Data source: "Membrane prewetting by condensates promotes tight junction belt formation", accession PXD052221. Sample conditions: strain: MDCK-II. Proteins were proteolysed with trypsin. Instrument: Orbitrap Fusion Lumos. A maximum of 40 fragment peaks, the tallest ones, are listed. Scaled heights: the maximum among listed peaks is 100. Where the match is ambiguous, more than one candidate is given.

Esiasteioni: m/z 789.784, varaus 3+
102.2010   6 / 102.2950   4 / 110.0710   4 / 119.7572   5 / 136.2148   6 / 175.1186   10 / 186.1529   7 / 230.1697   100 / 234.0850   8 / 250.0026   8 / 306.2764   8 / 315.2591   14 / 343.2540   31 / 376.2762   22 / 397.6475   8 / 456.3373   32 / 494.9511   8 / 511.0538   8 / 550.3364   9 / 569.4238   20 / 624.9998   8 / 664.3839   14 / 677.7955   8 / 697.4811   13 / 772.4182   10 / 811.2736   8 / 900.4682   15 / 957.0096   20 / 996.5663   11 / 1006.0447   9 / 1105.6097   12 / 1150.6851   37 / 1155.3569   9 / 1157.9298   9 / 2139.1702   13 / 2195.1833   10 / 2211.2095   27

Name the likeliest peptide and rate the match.
[+229.1629]-LLLQFEEDK[+229.1629]ENSSK[+229.1629] - 0.99

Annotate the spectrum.
230.1697: intact tag
315.2591: a1
343.2540: b1
376.2762: y1
456.3373: b2
550.3364: y3
569.4238: b3
664.3839: y4
697.4811: b4
1150.6851: y6

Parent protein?
Kinesin-like protein KIF15 (KIF15, A0A8C0T7E2), residues 951 to 964.